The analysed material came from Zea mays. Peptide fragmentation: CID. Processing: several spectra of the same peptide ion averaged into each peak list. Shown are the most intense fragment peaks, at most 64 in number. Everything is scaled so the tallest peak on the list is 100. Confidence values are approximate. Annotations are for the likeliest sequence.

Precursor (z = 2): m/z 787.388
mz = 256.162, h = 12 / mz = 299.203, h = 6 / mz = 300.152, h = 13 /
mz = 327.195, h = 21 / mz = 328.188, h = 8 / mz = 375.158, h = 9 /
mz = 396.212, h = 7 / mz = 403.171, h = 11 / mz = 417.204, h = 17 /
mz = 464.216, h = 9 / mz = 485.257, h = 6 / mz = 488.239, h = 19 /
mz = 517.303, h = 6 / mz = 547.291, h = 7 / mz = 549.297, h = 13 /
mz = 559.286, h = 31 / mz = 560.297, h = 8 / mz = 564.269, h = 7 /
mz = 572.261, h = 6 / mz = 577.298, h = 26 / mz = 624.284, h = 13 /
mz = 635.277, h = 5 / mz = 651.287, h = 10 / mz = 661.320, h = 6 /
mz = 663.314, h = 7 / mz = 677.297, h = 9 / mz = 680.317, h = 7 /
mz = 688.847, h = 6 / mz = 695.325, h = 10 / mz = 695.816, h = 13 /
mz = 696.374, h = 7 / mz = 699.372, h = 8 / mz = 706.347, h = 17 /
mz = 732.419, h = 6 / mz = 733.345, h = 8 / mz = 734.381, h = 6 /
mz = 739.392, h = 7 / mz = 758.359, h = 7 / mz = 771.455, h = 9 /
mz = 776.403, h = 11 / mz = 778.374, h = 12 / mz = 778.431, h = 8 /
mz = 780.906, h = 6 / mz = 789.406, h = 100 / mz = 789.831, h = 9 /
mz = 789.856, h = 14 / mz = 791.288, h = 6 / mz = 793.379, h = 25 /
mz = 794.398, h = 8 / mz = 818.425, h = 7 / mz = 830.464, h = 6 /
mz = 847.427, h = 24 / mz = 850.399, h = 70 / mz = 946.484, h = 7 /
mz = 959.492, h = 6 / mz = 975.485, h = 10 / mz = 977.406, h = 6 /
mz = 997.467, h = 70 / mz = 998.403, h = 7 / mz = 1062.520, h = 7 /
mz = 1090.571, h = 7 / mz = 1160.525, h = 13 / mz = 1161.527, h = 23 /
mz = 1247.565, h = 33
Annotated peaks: {"y6": 706.347, "y7 +S": 793.379, "y8 +G": 850.399, "y10 +YF": 1160.525, "y11 +S": 1247.565, "y11^2": 624.284, "y13^2 +AA": 695.325, "b3 +ALA": 256.162, "b4 +A": 327.195, "b6 +SY": 577.298, "b10": 997.467, "y10-NH3^2": 572.261, "y12-NH3^2": 651.287, "b5-H2O": 396.212, "b6-H2O": 559.286, "a4": 299.203, "a6": 549.297, "parent-H2O^2": 778.374, "b6-H2O 13C": 560.297, "y13^2 13C": 695.816}
Matches:
1. ALAASYFGSESAMIR (near certain, 99%)
PTMs: none
Chemical formula: C69H108N18O22S
Matched intensity: 46%
Residues the ladder does not order: A1-L2, S11-R15